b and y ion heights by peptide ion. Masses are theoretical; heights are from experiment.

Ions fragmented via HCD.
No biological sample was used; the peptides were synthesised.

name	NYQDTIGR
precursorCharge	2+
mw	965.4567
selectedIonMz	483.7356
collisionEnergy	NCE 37
idx	m/z	rel. int.	Ion
1	175.119	250	y1
2	232.140	380	y2
3	278.114	120	b2
4	345.224	220	y3
5	406.172	50	b3
6	446.272	980	y4
7	561.299	960	y5
8	689.358	1000	y6
9	852.421	70	y7

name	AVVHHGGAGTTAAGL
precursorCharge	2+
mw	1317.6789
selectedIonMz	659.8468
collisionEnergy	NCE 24
idx	m/z	rel. int.	Ion
1	132.102	50	y1
2	171.113	40	b2
3	189.123	130	y2
4	260.160	120	y3
5	270.181	20	b3
6	331.198	70	y4
7	407.240	20	b4
8	432.245	60	y5
9	494.752	200	b11(2+)
10	530.270	710	b12(2+)
11	565.789	1000	b13(2+)
12	574.794	30	y13(2+)
13	594.299	530	b14(2+)
14	658.342	20	b7
15	729.379	40	b8
16	775.394	20	y10
17	786.401	20	b9
18	887.448	60	b10
19	988.496	50	b11
20	1049.512	20	y12
21	1059.533	140	b12
22	1130.570	60	b13
23	1187.592	20	b14

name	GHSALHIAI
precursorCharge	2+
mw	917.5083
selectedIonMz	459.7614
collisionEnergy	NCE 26
idx	m/z	rel. int.	Ion
1	132.102	60	y1
2	195.088	460	b2
3	203.139	160	y2
4	282.120	60	b3
5	302.154	1000	b6(2+)
6	316.223	40	y3
7	353.157	30	b4
8	358.696	710	b7(2+)
9	394.214	800	b8(2+)
10	431.251	40	y8(2+)
11	453.282	50	y4
12	466.241	120	b5
13	566.366	20	y5
14	603.300	620	b6
15	637.403	40	y6
16	716.384	90	b7
17	724.435	240	y7
18	787.421	30	b8

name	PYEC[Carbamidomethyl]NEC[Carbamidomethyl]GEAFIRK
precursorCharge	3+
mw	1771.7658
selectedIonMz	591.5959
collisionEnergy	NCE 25
idx	m/z	rel. int.	Ion
1	147.113	40	y1
2	261.123	250	b2
3	282.187	50	y4(2+)
4	303.214	60	y2
5	317.705	160	y5(2+)
6	382.227	40	y6(2+)
7	390.166	140	b3
8	410.737	120	y7(2+)
9	416.298	120	y3
10	490.753	190	y8(2+)
11	550.197	100	b4
12	555.274	60	y9(2+)
13	563.366	290	y4
14	612.296	90	y10(2+)
15	634.404	430	y5
16	664.240	120	b5
17	692.311	330	y11(2+)
18	756.832	1000	y12(2+)
19	763.446	110	y6
20	793.282	200	b6
21	813.837	60	b13(2+)
22	820.468	310	y7
23	838.364	790	y13(2+)
24	953.313	50	b7
25	980.498	120	y8
26	1010.334	50	b8
27	1139.377	60	b9
28	1210.414	30	b10
29	1223.584	10	y10